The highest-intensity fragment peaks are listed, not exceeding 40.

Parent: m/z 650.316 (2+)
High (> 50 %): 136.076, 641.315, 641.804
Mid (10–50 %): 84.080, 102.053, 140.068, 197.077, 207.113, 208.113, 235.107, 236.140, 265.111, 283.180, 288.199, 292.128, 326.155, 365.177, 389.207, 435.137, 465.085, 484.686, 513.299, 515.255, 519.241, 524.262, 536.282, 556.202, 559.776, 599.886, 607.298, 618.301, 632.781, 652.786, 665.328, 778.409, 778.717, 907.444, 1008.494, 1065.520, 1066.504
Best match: YAGTELEFNGAK, 99%
Chemical formula: C58H86N14O20; Cleavages seen: 7 of 11; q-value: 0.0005; Neutral mass: 1298.617 Da
Assigned peaks: 136.076 (immonium Y), 641.804 (precursor-NH3++), 641.315 (precursor-H2O++), 207.113 (a2+), 235.107 (b2+), 1065.520 (y10+), 665.328 (y6+), 536.282 (y5+), 559.776 (y11-H2O++), 907.444 (y8+), 778.409 (y7+), 292.128 (b3+), 524.262 (y10-H2O++), 1008.494 (y9+), 102.053 (immonium E), 389.207 (y4+), 84.080 (immonium K-NH3), 519.241 (internal-ELEF)

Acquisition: The sample was sourced from Morus alba. Sample conditions: material: suspension culture cells; extract: total protein, phenol extraction, tryptic digest. Digestion protease: trypsin. Spectra were recorded on 6550 iFunnel Q-TOF LC/MS using CID fragmentation.